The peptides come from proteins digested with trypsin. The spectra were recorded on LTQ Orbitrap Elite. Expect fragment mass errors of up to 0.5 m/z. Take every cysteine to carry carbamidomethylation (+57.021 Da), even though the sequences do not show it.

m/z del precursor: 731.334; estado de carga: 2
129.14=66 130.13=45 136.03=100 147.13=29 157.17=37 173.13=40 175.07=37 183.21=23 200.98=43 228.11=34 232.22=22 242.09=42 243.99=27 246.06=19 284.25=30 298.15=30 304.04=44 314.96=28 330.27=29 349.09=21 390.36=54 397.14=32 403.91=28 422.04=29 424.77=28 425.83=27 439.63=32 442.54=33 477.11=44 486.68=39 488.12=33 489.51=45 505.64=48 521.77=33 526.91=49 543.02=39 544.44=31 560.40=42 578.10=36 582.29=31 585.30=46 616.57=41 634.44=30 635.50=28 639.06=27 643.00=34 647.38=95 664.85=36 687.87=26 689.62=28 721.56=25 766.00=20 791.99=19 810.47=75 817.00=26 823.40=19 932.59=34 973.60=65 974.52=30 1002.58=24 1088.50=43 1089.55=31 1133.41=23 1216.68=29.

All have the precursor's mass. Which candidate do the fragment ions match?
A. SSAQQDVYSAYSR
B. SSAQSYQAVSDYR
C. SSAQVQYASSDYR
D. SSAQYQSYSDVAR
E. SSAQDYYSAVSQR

Chosen: E (SSAQDYYSAVSQR). b and y ions that find a matching peak: 7 for A, 8 for B, 6 for C, 8 for D and 12 for E.

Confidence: secure
What each peak is:
* 390.36 = y3 +SQR
* 560.40 = y5 +AV
* 647.38 = y6 +S
* 810.47 = y7 +Y
* 973.60 = y8 +Y
* 1088.50 = y9 +D
* 1216.68 = y10 +Q
* 687.87 = y12++ +SA
* 246.06 = b3 +SSA
* 228.11 = b3-H2O
* 147.13 = a2
* 157.17 = b2-H2O or y1-H2O
* 175.07 = b2 or y1
* 489.51 = y4 or b5
* 136.03 = imm. Y
* 974.52 = y8 isotope
* 1089.55 = y9 isotope